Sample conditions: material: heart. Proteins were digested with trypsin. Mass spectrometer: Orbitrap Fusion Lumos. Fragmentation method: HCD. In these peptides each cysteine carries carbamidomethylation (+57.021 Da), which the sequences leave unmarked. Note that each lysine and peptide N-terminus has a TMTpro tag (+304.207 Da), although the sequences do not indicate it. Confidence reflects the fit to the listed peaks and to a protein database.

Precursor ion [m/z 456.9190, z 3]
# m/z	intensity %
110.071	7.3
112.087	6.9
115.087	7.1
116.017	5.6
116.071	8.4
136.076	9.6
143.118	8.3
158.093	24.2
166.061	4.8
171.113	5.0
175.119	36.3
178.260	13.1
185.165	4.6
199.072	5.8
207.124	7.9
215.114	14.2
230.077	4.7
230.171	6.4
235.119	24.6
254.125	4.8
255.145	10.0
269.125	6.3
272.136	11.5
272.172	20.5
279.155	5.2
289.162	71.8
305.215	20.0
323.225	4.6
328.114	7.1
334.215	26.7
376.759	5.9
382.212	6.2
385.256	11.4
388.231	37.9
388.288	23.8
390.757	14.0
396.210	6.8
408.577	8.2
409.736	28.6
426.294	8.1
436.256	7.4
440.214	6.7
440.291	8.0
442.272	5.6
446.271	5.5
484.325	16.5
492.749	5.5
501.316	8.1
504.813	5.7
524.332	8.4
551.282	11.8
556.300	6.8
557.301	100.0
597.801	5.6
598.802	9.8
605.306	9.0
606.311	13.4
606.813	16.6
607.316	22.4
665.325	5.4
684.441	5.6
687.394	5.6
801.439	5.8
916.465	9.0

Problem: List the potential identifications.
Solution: MDNYRIPR, 0.99

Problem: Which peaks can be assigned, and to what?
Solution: 175.119 is y1; 272.172 is y2; 385.256 is y3; 409.736 is y6²⁺; 436.256 is b1; 551.282 is b2; 665.325 is b3; 492.749 is b5²⁺; 158.093 is y1-NH3; 255.145 is y2-NH3; 524.332 is y4-NH3; 687.394 is y5-NH3; 801.439 is y6-NH3; 916.465 is y7-NH3; 112.087 is imm R-NH3; 136.076 is imm Y; 305.215 is intact tag

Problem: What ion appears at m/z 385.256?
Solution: m/z 385.256 is identified as y3, representing the last 3 residues (IPR), charge 1+.

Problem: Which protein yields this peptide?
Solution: Peroxisomal acyl-coenzyme A oxidase 1 (Acox1, Q9R0H0), residues 242 to 249 (not unique: other genes encoding it, 2).

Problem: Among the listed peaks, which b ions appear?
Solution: b1, b2, b3 and b5.